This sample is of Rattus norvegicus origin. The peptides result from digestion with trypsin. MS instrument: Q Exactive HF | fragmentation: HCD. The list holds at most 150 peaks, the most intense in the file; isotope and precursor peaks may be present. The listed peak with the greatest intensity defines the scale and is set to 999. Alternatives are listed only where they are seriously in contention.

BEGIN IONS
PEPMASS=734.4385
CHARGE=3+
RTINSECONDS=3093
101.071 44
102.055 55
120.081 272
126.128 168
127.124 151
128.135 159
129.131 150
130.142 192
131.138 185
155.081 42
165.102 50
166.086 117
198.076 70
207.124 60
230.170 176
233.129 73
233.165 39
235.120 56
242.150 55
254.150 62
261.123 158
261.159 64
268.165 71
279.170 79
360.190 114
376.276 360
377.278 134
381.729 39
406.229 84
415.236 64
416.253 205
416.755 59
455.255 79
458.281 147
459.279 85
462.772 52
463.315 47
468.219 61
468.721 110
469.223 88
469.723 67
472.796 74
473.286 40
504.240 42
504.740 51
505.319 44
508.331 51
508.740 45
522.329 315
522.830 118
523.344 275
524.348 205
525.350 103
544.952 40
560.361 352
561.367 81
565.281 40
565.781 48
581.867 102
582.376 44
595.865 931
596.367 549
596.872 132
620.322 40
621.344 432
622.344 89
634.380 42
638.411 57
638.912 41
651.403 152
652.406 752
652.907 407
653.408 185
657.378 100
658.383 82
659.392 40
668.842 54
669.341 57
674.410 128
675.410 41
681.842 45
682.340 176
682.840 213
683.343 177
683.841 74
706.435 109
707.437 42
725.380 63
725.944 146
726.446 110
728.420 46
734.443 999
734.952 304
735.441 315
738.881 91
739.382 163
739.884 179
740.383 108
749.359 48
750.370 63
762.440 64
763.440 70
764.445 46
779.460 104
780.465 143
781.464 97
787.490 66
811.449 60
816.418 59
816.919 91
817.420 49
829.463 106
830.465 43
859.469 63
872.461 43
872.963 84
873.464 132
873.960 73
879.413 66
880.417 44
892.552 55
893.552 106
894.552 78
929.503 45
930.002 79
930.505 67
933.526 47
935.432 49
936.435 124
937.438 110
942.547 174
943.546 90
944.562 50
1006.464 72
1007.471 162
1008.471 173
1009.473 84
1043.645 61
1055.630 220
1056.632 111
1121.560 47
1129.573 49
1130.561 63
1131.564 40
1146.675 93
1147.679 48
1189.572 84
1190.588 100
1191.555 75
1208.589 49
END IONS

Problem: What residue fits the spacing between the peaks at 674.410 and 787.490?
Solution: The spacing comes out at 113.080. That corresponds to leucine or isoleucine (L/I), residue mass 113.084.

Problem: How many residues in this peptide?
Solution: Number of residues: 15.

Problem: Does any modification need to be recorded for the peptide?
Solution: Yes, it is modified: a TMT 6/10/11-plex tag on the N-terminus and a TMT 6/10/11-plex tag on K15.

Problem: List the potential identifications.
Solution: (tmt)-EQLQTLIPYVLNPSK(tmt)
Probability: 99%
Also possible: none found

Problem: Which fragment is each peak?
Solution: 101.07 Imm-Q | 102.06 Imm-E | 126.13 tag reporter | 127.12 tag reporter | 128.14 tag reporter | 129.13 tag reporter | 130.14 tag reporter | 131.14 tag reporter | 230.17 intact tag | 376.28 y1 | 377.28 y1 isotope | 560.36 y3 | 561.37 y3 isotope | 657.38 y4-NH3 | 658.38 y4-NH3 isotope | 659.39 y4-NH3 2nd isotope | 674.41 y4 | 675.41 y4 isotope | 728.42 b4 | 734.44 prec^3+ | 787.49 y5 | 811.45 b5-H2O | 829.46 b5 | 830.47 b5 isotope | 942.55 b6 | 943.55 b6 isotope | 1055.63 b7 | 1056.63 b7 isotope | 1146.68 y8 | 1147.68 y8 isotope

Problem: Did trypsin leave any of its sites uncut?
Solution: No.

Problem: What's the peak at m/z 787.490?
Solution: The annotation at m/z 787.490 is y5, which stands for the last 5 residues (LNPSK), charge 1+.

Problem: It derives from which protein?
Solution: Atlastin-3 (Atl3, Q0ZHH6), residues 292 to 306; it is shared, with other genes numbering 1.